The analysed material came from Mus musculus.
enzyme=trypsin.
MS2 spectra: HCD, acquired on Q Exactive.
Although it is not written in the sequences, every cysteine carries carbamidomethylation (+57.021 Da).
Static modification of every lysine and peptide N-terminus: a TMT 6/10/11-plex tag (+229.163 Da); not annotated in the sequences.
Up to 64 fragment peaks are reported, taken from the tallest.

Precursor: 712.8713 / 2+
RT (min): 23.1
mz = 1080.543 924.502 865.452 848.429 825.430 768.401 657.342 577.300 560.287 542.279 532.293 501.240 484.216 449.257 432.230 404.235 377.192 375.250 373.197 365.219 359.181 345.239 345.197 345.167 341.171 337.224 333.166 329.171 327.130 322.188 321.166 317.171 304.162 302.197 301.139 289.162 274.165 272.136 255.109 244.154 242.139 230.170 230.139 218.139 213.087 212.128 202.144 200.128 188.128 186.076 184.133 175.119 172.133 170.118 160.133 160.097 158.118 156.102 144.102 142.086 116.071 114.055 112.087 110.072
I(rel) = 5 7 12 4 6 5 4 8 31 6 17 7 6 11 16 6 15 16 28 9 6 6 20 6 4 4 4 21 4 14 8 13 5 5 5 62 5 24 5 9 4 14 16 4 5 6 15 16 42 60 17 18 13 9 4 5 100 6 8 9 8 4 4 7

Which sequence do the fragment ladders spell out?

The uncharged mass of the precursor at m/z 712.8713 (2+) is 1423.728 Da.

Start at 19.018 (water plus a proton) and follow the y series from the C-terminus:
y1 175.119: +156.101 = R
y2 289.162: +114.043 = N
y4 501.240: +212.078 = a gap (could be D + P, in either order)
y? 768.401: +267.161 = a stretch that the mass alone does not identify
y? 865.452: +97.051 = P
y? 1080.543: +215.091 = a gap (could be N + T, or Q + S, in either order)
Going from the last y ion to the whole peptide (MH+): 344.19 = D with the terminal +229.16

Take a proton (1.007) as the start and read the b series from the N-terminus:
b1 345.197: +344.190 = D with the terminal +229.16
b2 432.230: +87.033 = S
b3 560.287: +128.057 = Q
b4 657.342: +97.055 = P
b6 825.430: +168.088 = a gap (could be A + P, in either order)
b7 924.502: +99.072 = V

From these steps alone: DSQP{168.088}V{212.078}NR.

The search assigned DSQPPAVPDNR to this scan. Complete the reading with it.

PA weighs 168.090, for the gap of 168.088.
PD weighs 212.080, for the gap of 212.078.
Total: 1423.726 Da calculated, 1423.728 Da from the precursor.

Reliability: 0.99
Interpreted peaks: y2 (289.162); b3 (560.287); y2-17 (272.136); b1 (345.197); y1 (175.119); a3 (532.293); b2 (432.230); tag ion (230.170); y8 (865.452); int. PPAV (365.219); int. PPAVPD (577.300); b7 (924.502); y4 (501.240); y4-17 (484.216); b6 (825.430); b3-18 (542.279); a2 (404.235); y10 (1080.543); y7 (768.401); b4 (657.342); int. PDN (327.130); Imm-R-17 (112.087); y8-17 (848.429)